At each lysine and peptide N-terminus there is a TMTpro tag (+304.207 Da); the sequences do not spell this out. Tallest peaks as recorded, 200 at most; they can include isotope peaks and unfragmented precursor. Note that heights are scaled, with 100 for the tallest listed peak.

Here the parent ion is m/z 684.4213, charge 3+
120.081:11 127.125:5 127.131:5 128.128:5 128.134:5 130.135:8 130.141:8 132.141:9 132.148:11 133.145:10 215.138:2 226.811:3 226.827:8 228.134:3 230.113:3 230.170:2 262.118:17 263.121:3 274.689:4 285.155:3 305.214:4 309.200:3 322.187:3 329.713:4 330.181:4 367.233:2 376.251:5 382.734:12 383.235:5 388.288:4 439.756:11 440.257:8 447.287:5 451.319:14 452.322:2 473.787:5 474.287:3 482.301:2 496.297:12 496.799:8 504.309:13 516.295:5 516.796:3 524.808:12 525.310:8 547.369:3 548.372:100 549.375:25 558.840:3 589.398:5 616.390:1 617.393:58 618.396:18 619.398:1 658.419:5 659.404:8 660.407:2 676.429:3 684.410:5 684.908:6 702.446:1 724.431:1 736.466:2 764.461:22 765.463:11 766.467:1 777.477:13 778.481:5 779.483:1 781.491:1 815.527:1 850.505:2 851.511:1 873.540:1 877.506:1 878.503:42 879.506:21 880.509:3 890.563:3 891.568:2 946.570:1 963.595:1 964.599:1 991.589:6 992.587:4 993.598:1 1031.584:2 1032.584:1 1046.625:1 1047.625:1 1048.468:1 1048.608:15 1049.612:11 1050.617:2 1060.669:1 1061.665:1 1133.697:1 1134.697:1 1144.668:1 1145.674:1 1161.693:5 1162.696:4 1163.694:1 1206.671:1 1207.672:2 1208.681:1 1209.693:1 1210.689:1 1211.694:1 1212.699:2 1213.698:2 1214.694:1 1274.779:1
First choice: AAGIFNIGLITQPK
Confidence: very strong, 99%
Other candidates: none found
Mods: only the fixed ones
Chemical formula: C83[13C]14H161N19[15N]4O24
Monoisotopic mass: 2050.2436 Da
Matched intensity: 78%
Cleavages seen: 13 of 13
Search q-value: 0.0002
From protein: Adventurous gliding motility protein V (aglV, Q6MRB0)
Residues: 123-136
Stretches of unproven order: none
Identified fragments: immonium F 120.081; reporter 127.125; reporter 127.131; reporter 128.128; reporter 128.134; reporter 130.135; reporter 130.141; reporter 132.141; reporter 132.148; reporter 133.145; int(IT) 215.138; int(NI) 228.134; int(TQ) 230.113; int(FN) 262.118; int(FN) isotope 263.121; y2^2+ 274.689; int(NIG) 285.155; cleaved tag 305.214; b1 376.251; b2 447.287; y1 451.319; y1 isotope 452.322; b3 504.309; y2 548.372; y2 isotope 549.375; a4 589.398; b4 617.393; b4 isotope 618.396; b4 2nd isotope 619.398; y3-18 658.419; y3-17 659.404; y3-17 isotope 660.407; y3 676.429; a5 736.466; b5 764.461; b5 isotope 765.463; b5 2nd isotope 766.467; y4 777.477; y4 isotope 778.481; y4 2nd isotope 779.483; a6 850.505; a6 isotope 851.511; y5-17 873.540; b6 878.503; b6 isotope 879.506; b6 2nd isotope 880.509; y5 890.563; y5 isotope 891.568; a7 963.595; a7 isotope 964.599; b7 991.589; b7 isotope 992.587; b7 2nd isotope 993.598; b8-17 1031.584; b8-17 isotope 1032.584; b8 1048.608; b8 isotope 1049.612; b8 2nd isotope 1050.617; y7 1060.669; y7 isotope 1061.665; a9 1133.697; a9 isotope 1134.697; b9-17 1144.668; b9-17 isotope 1145.674; b9 1161.693; b9 isotope 1162.696; b9 2nd isotope 1163.694; b10 1274.779

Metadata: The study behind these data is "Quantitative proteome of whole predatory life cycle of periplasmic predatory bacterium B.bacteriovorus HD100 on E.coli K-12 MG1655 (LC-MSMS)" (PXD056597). The sample was sourced from Bdellovibrio bacteriovorus HD100. Sample details: strain: HD100 and K-12 MG1655; material: cell pellet; genotype: wild type; medium: Ca/HEPES buffer. Cleavage enzyme: trypsin. Instrument used: Orbitrap Fusion Lumos.